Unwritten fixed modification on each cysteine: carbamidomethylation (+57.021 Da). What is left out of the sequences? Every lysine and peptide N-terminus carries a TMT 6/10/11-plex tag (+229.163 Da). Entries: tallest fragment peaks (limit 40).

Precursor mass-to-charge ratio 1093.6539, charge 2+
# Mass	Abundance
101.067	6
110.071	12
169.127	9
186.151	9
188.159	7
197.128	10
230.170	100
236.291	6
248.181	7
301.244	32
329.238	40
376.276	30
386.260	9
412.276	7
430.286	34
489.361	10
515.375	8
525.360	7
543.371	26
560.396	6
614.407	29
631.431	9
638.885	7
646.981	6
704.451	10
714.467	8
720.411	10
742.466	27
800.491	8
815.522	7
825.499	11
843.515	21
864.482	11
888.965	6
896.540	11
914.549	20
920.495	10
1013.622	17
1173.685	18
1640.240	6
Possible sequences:
1. VTLAQTAVPVLCGSALK: 0.99
Mods: only the fixed ones
Elemental formula: C92[13C]8H174N22[15N]2O27S
Calculated monoisotopic mass: 2185.2910 Da
Share of listed intensity explained: 80%
Backbone bonds with an ion: 13 of 16
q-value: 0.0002
Protein: Ribosome-releasing factor 2, mitochondrial (GFM2, Q969S9)
Position in protein: 318-334
Precursor neutral mass: 2185.293 Da
Explained peaks: [(197.128, "int(VP)"), (230.170, "tag ion"), (301.244, "a1"), (329.238, "b1"), (376.276, "y1"), (412.276, "b2-H2O"), (430.286, "b2"), (489.361, "y2"), (515.375, "a3"), (525.360, "b3-H2O"), (543.371, "b3"), (560.396, "y3"), (614.407, "b4"), (704.451, "y5"), (714.467, "a5"), (742.466, "b5"), (815.522, "a6"), (825.499, "b6-H2O"), (843.515, "b6"), (864.482, "y6"), (896.540, "b7-H2O"), (914.549, "b7"), (1013.622, "b8"), (1173.685, "y9")]

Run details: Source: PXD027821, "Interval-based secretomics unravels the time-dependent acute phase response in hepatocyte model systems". Sample from Homo sapiens. Digest: trypsin. Data acquired on Q Exactive.